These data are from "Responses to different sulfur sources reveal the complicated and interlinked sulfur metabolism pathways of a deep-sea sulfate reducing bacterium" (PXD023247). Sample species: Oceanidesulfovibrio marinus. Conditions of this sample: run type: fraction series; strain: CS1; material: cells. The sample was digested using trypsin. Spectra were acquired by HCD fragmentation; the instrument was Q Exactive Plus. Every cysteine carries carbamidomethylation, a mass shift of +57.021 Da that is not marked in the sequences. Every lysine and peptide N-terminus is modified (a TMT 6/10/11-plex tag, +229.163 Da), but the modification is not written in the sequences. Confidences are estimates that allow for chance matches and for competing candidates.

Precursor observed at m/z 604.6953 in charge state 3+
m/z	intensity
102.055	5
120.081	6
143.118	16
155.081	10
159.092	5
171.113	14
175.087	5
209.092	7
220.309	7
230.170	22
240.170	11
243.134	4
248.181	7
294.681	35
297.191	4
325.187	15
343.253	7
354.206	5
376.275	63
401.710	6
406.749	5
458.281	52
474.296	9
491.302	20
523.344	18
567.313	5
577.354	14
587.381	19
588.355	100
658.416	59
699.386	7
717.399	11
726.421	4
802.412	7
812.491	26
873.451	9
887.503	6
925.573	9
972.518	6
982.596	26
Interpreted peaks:
* 376.275 = y1 +K
* 491.302 = y2 +D
* 588.355 = y3 +P
* 294.681 = y3^2
* 717.399 = y4 +E
* 887.503 = y6 +GL
* 343.253 = b1 +L
* 474.296 = b2 +M
* 587.381 = b3 +I
* 658.416 = b4 +A
* 812.491 = b6 +PG
* 925.573 = b7 +I
* 982.596 = b8 +G
* 699.386 = y4-H2O
* 143.118 = int(GI-CO)
* 155.081 = int(PG)
* 171.113 = int(GI)
* 243.134 = int(LE)
* 325.187 = int(PGIG)
* 567.313 = int(PGIGLE)
* 102.055 = imm E
* 230.170 = intact tag
What it could be:
- LMIAPGIGLEPDK - 0.99
Modifications: only the fixed ones
Formula: C77[13C]8H144N16[15N]2O22S
Calculated monoisotopic mass: 1811.0632 Da
Precursor error: +0.5 ppm
Cleavages seen: 11 of 12
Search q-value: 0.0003
Order not fixed by the main ion series: P5-G6